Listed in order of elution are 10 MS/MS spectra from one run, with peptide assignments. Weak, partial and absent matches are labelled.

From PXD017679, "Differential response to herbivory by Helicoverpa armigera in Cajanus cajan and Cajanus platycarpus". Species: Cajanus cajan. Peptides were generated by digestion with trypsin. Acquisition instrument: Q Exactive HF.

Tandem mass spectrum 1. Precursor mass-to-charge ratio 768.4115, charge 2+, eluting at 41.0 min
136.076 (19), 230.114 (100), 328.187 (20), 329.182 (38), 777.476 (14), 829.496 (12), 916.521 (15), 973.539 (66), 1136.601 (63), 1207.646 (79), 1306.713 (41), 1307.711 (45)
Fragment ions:
mz,ion
829.496,y6
916.521,y7
973.539,y8
1136.601,y9
1207.646,y10
1306.713,y11
230.114,b2
329.182,b3
136.076,imm. Y
1307.711,y11 iso1
Proposed peptide: TQVAYGSK(+57.02)NEIIR
Confidence in the match: moderate
Also possible: TQVAYGSKNE(+57.02)IIR - very weak

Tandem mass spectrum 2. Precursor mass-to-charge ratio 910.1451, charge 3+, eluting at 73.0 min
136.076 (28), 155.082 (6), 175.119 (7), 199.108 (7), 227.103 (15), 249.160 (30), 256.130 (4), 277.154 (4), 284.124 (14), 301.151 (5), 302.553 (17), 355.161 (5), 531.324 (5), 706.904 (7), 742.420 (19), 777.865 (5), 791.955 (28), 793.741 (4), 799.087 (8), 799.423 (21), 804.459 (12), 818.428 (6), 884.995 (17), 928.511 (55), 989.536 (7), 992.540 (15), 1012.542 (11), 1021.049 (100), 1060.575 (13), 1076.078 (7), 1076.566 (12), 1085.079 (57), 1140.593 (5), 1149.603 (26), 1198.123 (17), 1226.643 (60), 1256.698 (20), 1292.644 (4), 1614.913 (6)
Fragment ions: none made
Proposed peptide: no peptide assigned

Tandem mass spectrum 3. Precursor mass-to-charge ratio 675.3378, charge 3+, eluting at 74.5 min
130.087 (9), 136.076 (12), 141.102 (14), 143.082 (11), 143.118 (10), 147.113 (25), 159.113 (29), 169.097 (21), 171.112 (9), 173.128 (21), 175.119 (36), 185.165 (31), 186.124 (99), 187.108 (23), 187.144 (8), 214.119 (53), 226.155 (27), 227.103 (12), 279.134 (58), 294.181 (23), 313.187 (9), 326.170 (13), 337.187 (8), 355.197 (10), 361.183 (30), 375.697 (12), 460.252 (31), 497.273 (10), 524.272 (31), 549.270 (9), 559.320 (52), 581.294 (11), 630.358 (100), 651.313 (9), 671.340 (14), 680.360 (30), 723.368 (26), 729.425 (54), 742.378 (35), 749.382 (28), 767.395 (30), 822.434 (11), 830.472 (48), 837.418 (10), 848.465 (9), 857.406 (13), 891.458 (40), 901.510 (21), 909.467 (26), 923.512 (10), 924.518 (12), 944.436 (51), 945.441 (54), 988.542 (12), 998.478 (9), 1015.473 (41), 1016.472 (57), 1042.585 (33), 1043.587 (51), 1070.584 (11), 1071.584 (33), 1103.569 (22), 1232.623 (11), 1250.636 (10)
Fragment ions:
mz,ion
147.113,y1
294.181,y2
524.272,y4
671.340,y5
742.378,y6
857.406,y7
944.436,y8
1015.473,y9
143.082,b2
497.273,b5
723.368,b7
822.434,b8
909.467,b9
130.087,y1-17
891.458,b9-18
326.170,int. PEV
337.187,int. PKE-18
355.197,int. PKE
581.294,int. PKEPE
680.360,int. PKEPEV
945.441,y8 iso1
1016.472,y9 iso1
Proposed peptide: AAPKEPEVSVASDAFTEFK at M+1
Confidence in the match: very strong
Also possible: none
Calculated monoisotopic mass: 2021.9946 Da; Intensity explained: 33%; Backbone bonds with an ion: 13 of 18; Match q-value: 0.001; Source protein: UspA domain-containing protein (KK1_038887, A0A151RBM4); Residues whose order the peaks leave open: P3-E5, P6-E7, T16-E17

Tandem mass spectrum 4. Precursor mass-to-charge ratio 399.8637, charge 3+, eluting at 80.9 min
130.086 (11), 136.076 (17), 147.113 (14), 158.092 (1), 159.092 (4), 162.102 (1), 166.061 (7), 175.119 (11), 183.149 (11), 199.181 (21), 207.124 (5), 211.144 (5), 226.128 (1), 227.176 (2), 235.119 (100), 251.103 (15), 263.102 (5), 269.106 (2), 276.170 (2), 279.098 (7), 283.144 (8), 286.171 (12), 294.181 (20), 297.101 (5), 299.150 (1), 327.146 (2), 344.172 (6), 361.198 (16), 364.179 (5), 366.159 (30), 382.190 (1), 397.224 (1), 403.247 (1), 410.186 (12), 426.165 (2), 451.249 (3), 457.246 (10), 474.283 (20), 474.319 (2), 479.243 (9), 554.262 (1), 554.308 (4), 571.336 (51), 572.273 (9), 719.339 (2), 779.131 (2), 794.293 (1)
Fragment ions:
mz,ion
147.113,y1
294.181,y2
457.246,y3
572.273,y4
719.339,y5
235.119,b2
366.159,b3
479.243,b4
130.086,y1-17
276.170,y2-18
554.262,y4-18
207.124,a2
451.249,a4
251.103,int. DY-28
263.102,int. FD
269.106,int. HM
279.098,int. DY
382.190,int. HML
426.165,int. FDY
136.076,imm. Y
Proposed peptide: PHMLFDYFK
Confidence in the match: very strong
Also possible: none
Calculated monoisotopic mass: 1196.5689 Da; Precursor error: +0.3 ppm; Intensity explained: 55%; Backbone bonds with an ion: 7 of 8; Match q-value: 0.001; Source protein: glutamate synthase (ferredoxin) (KK1_032080, A0A151RUY7); Residues whose order the peaks leave open: P1-H2

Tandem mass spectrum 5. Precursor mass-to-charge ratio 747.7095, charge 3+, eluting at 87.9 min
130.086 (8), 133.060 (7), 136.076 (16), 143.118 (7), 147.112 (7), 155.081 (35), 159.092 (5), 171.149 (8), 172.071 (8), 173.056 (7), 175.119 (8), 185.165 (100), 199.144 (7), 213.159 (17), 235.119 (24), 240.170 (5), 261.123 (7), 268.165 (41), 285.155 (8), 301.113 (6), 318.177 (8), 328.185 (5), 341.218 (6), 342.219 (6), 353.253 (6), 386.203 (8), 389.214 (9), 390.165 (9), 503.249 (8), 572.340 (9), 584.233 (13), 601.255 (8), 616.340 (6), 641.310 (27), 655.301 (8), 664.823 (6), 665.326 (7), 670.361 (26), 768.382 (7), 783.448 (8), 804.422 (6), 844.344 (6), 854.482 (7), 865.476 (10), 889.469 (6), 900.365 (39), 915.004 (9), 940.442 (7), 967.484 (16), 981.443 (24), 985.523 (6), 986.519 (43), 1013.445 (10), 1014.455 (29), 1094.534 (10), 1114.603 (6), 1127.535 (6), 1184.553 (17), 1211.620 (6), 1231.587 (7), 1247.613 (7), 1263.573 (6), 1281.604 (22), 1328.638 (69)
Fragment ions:
mz,ion
147.112,y1
318.177,y3
389.214,y4
981.443,y9
1094.534,y10
1231.587,y11
1328.638,y12
664.823,y12^2+
213.159,b2
328.185,b3
130.086,y1-17
185.165,a2
285.155,int. GNL
301.113,int. DAN
655.301,int. PHLFC(+57.02)
768.382,int. PHLFC(+57.02)I
665.326,y12^2+ iso1
Proposed peptide: VIDSNGNLVPHLFC(+57.02)IGDANGK at M+1
Confidence in the match: strong
Also possible: none
Calculated monoisotopic mass: 2239.1056 Da; Intensity explained: 34%; Backbone bonds with an ion: 9 of 20; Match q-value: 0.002; Source protein: dihydrolipoyl dehydrogenase (KK1_046397, A0A151QR82); Residues whose order the peaks leave open: V1-I2, S4-V9, F13-D17, N19-G20

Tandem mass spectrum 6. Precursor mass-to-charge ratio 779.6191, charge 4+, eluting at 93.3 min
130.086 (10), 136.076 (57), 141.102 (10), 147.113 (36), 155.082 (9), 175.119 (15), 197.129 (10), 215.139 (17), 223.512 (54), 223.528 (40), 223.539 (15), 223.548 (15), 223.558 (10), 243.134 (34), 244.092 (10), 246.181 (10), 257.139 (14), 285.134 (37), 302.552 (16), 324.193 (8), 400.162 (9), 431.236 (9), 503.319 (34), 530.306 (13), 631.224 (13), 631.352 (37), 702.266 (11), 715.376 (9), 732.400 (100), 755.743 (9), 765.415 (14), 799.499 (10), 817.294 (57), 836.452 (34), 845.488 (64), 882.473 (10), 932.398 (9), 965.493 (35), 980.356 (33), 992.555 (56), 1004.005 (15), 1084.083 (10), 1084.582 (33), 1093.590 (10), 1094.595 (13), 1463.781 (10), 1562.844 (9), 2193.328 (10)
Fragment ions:
mz,ion
147.113,y1
246.181,y2
503.319,y5
765.415,y7
836.452,y8
965.493,y9
1093.590,y10
1463.781,y14
1562.844,y15
285.134,b2
400.162,b3
631.224,b5
702.266,b6
817.294,b7
980.356,b8
130.086,y1-17
257.139,a2
244.092,int. NE
136.076,imm. Y
1094.595,y10 iso1
Proposed peptide: HFDC(+57.02)AADYKNEAEVGEALKEAFDSGLVK at M+2
Confidence in the match: strong
Also possible: HFDC(+57.02)AADYKN(+0.98)EAEVGEALKEAFDSGLVK at M+1 - very weak
Calculated monoisotopic mass: 3112.4448 Da; Intensity explained: 41%; Backbone bonds with an ion: 15 of 27; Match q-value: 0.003; Source protein: NADP-dependent D-sorbitol-6-phosphate dehydrogenase (KK1_021903, A0A151TMJ3); Residues whose order the peaks leave open: H1-F2, C4-A5, K9-E13, G15-L18, F22-D23, S24-L26

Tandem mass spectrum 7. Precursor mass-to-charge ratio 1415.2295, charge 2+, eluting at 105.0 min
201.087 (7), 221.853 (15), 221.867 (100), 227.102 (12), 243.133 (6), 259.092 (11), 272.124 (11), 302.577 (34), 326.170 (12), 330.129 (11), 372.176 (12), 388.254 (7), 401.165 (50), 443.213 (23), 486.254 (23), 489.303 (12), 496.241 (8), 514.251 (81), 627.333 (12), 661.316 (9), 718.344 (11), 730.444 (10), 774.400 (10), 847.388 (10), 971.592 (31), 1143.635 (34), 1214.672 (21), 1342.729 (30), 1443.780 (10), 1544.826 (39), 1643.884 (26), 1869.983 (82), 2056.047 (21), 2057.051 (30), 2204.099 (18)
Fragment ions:
mz,ion
388.254,y4
489.303,y5
730.444,y7
971.592,y9
1143.635,y11
1214.672,y12
1342.729,y14
1443.780,y15
1544.826,y16
1643.884,y17
1869.983,y19
2056.047,y21
272.124,b3
514.251,b5
627.333,b6
774.400,b7
496.241,b5-18
486.254,a5
201.087,int. AE
227.102,int. EP
243.133,int. E(+14.02)V
326.170,int. PEV
372.176,int. EE(+14.02)V
443.213,int. AEE(+14.02)V
2057.051,y21 iso1
Proposed peptide: AAEE(+14.02)VIFGEPEVTTGAAGDLQQITGLAK
Confidence in the match: weak
Also possible: none

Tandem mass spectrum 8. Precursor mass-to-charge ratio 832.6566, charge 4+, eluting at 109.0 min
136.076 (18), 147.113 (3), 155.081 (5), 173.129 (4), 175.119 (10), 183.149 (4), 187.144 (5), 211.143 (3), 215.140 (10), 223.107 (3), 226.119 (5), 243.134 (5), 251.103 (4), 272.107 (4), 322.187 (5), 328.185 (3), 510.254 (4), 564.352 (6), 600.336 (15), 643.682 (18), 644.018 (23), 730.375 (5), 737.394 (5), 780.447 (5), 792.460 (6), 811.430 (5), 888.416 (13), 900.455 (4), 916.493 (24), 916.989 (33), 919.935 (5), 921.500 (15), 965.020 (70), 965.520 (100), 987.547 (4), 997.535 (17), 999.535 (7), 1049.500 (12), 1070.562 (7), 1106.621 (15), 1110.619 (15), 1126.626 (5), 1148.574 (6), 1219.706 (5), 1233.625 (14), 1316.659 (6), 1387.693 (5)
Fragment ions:
mz,ion
147.113,y1
600.336,y6
737.394,y7
900.455,y8
999.535,y9
1070.562,y10
1233.625,y11
919.935,y17^2+
730.375,b7
226.119,b2-18
136.076,imm. Y
Proposed peptide: DKATSNIC(+57.02)TAQALLANM(+15.99)AAMYAVYHGPEGLK at M+2
Confidence in the match: weak
Also possible: DKATSNIC(+57.02)TAQALLANMAAM(+15.99)YAVYHGPEGLK at M+2 - very weak

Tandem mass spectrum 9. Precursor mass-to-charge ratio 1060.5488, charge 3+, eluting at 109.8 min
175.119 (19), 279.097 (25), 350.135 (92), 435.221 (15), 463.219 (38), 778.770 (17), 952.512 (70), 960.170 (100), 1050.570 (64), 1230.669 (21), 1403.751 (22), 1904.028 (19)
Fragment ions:
mz,ion
952.512,y8
1904.028,y17
1050.570,y19^2+
279.097,b2
350.135,b3
463.219,b4
435.221,a4
Proposed peptide: YDAIIVDSSDPVGPAQELVEKPFFETIAK at M+1
Confidence in the match: weak
Also possible: none

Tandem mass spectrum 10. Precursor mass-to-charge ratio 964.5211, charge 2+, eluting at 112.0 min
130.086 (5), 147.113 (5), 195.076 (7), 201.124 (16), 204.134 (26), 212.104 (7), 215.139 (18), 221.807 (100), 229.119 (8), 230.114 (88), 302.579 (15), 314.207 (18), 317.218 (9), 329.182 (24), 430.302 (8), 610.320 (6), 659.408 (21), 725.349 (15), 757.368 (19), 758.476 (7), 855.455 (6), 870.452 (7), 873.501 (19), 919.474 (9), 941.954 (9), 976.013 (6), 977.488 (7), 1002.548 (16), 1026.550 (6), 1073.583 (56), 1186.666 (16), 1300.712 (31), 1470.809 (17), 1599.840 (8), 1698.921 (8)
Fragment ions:
mz,ion
147.113,y1
204.134,y2
317.218,y3
430.302,y4
659.408,y6
758.476,y7
873.501,y8
1002.548,y9
1073.583,y10
1186.666,y11
1300.712,y12
1470.809,y14
1698.921,y16
230.114,b2
329.182,b3
855.455,b8
130.086,y1-17
212.104,b2-18
610.320,b6-18
725.349,b7-17
201.124,int. VT
229.119,int. VE
Proposed peptide: TQVEGLNIAEDVTQLIGK
Confidence in the match: very strong
Also possible: none
Calculated monoisotopic mass: 1927.0262 Da; Precursor error: +0.7 ppm; Intensity explained: 64%; Backbone bonds with an ion: 14 of 17; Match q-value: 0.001; Source protein: Cysteine synthase (KK1_032004, A0A151RV53); Residues whose order the peaks leave open: T1-Q2, G5-L6, T13-Q14